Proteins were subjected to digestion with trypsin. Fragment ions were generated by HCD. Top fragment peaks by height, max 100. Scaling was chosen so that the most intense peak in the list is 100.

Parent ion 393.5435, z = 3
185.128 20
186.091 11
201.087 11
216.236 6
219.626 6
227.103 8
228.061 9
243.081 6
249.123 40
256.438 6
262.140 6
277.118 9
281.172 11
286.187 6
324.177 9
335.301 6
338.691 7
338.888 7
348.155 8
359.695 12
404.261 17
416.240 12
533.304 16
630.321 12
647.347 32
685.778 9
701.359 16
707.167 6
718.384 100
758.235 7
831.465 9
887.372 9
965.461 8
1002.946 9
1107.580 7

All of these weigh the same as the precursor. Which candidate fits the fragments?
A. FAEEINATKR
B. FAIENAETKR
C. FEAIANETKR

C

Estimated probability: 0.99
Ions assigned: AI internal at 185.13 | EA internal at 201.09 | a2 at 249.12 | b2 at 277.12 | y2-NH3 at 286.19 | y5 2+ at 324.18 | b3 at 348.16 | y6 2+ at 359.70 | y3 at 404.26 | y7 2+ at 416.24 | y4 at 533.30 | y5-NH3 at 630.32 | y5 at 647.35 | y6-NH3 at 701.36 | y6 at 718.38 | y7 at 831.47